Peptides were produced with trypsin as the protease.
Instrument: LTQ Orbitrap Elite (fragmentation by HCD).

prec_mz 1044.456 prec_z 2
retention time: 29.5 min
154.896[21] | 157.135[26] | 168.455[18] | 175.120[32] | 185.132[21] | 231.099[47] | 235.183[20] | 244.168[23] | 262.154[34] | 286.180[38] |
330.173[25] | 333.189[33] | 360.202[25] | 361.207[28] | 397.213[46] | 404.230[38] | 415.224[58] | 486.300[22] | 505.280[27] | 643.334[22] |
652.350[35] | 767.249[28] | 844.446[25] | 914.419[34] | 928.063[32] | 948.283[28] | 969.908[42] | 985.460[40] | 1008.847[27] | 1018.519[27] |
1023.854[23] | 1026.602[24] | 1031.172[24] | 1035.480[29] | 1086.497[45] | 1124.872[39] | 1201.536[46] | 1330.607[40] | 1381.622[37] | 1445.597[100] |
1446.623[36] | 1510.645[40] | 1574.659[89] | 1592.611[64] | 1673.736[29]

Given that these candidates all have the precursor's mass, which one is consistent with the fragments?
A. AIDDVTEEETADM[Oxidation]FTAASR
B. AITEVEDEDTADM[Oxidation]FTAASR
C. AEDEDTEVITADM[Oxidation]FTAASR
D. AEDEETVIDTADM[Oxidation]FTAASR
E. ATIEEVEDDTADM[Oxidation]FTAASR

AITEVEDEDTADM[Oxidation]FTAASR, candidate B. How many b and y ions match? 12 for A, 16 for B, 9 for C, 10 for D and 14 for E.

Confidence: 99%
Peak annotations:
175.120	y1
262.154	y2
333.189	y3
404.230	y4
505.280	y5
652.350	y6
914.419	y8
985.460	y9
1086.497	y10
1201.536	y11
1445.597	y13
1574.659	y14
1673.736	y15
185.132	b2
286.180	b3
415.224	b4
643.334	b6
1510.645	y14-CH4SO
397.213	b4-H2O
157.135	a2
1035.480	precursor-H2O++
231.099	TE internal